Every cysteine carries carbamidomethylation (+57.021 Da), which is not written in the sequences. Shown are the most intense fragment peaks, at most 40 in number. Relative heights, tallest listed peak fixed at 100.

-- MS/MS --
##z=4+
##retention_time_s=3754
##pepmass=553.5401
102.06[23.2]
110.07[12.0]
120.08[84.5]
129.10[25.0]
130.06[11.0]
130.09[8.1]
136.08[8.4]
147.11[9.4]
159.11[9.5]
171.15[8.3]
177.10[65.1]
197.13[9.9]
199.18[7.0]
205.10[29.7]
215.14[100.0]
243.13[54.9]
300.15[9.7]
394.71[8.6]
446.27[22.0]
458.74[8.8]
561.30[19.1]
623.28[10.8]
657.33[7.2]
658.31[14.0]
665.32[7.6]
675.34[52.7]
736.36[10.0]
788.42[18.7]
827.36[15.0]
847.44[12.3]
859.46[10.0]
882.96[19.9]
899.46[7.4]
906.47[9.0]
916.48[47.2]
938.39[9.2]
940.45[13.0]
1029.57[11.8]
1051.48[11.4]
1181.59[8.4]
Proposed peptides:
1) LEGFAN(+0.98)GHLEILGAINDGNKK (0.99)
Modified residues: deamidation on N6; Formula: C97H155N27O32; Monoisotopic mass: 2210.1331 Da; Explained intensity: 87%; Cleavages seen: 14 of 20; Precursor neutral mass: 2210.131 Da; Stretches of unproven order: L1-E2, N6-H8, E10-I11, G18-K20
Fragment ions:
* 102.06 = E immonium
* 110.07 = H immonium
* 120.08 = F immonium
* 129.10 = y1-18
* 130.09 = y1-17
* 147.11 = y1
* 177.10 = int. GF-28
* 205.10 = int. GF
* 215.14 = a2
* 243.13 = b2
* 300.15 = b3
* 394.71 = y7(2+)
* 446.27 = y4
* 458.74 = y9(2+)
* 561.30 = y5
* 657.33 = y6-18
* 658.31 = y6-17
* 675.34 = y6
* 788.42 = y7
* 827.36 = b8
* 847.44 = y16(2+)
* 859.46 = y8
* 882.96 = y17(2+)
* 899.46 = y9-17
* 916.48 = y9
* 940.45 = b9
* 1029.57 = y10
* 1051.48 = b10-18

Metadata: Derived from Homo sapiens. Recorded for this sample: material: ejaculated spermatozoa. Digestion protease: trypsin. Peptides were fragmented with HCD.